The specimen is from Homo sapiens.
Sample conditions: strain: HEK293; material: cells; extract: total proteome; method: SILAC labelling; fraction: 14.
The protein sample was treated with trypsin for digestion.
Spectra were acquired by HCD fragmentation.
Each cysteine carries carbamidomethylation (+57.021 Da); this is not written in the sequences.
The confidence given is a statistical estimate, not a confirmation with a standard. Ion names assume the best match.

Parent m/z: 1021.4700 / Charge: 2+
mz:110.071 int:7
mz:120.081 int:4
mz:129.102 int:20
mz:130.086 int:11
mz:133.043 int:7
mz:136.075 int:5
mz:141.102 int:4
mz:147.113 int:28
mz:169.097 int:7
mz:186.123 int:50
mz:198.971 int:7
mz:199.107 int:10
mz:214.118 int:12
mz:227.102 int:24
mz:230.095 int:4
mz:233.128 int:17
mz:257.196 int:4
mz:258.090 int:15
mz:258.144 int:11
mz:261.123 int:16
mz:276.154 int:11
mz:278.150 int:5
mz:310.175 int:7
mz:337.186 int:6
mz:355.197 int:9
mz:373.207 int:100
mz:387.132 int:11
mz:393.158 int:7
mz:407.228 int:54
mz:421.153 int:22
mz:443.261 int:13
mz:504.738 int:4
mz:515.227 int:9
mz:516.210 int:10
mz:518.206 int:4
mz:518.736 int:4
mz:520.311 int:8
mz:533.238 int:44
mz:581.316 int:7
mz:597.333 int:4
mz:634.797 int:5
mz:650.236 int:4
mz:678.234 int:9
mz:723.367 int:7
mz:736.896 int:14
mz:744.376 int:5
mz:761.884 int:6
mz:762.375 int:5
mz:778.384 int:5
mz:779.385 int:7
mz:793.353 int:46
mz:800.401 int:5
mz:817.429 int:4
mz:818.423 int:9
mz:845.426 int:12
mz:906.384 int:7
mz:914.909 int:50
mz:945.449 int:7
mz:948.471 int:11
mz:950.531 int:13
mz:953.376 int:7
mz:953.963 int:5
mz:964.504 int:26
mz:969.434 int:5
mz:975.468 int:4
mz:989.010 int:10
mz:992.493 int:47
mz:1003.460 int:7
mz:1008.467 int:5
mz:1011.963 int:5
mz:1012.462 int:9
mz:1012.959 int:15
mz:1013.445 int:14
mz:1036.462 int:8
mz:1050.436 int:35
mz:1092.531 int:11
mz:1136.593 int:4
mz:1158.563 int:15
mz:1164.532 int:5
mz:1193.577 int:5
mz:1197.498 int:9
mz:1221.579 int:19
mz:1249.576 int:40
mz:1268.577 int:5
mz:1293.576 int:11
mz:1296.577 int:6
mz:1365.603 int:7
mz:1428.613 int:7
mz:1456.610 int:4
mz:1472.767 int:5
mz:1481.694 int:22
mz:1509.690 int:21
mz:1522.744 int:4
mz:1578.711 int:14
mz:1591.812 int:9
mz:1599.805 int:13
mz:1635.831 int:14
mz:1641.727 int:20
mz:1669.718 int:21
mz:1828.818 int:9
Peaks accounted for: y1 +K = 147.11, y2 +E = 276.15, y3 +P = 373.21, y4 +C = 533.24, y6 +PY = 793.35, y7 +C = 953.38, y8 +P = 1050.44, y9 +F = 1197.50, y14 = 1828.82, y14++ = 914.91, b2 +NV = 214.12, b5 +PNR = 581.32, b6 +Y = 744.38, b7 +T = 845.43, b8 +F = 992.49, b10 +PC = 1249.58, b12 +PY = 1509.69, b13 +C = 1669.72, y1-H2O = 129.10, y1-NH3 = 130.09, y2-H2O = 258.14, y3-H2O = 355.20, y4-H2O = 515.23, y4-NH3 = 516.21, b8-NH3 = 975.47, a2 = 186.12, a7 = 817.43, a10 = 1221.58, a12 = 1481.69, a13 = 1641.73, prec-H2O++ = 1012.46, prec-NH3++ = 1012.96, int(PE-CO) = 199.11, int(PE) = 227.10, int(PC-CO) = 230.10, int(PY-CO) = 233.13, int(PC) = 258.09, int(PY) = 261.12, int(CPE) = 387.13, int(CPY) = 421.15, int(PCPY) = 518.21, int(PCPYC) = 678.23, int(PNRYTF) = 779.39, immonium F = 120.08, immonium C(cam) = 133.04, immonium Y = 136.08
Rank 1: NVPNRYTFPCPYCPEK
ID confidence: 99%
Other possibilities: none close
Molecular formula: C91H132N24O26S2 | Error: +3.4 ppm | Matched intensity: 65% | Cleavages seen: 11 of 15 | From protein: E3 ubiquitin-protein ligase RNF114 (RNF114, Q9Y508) | Neutral mass: 2040.925 Da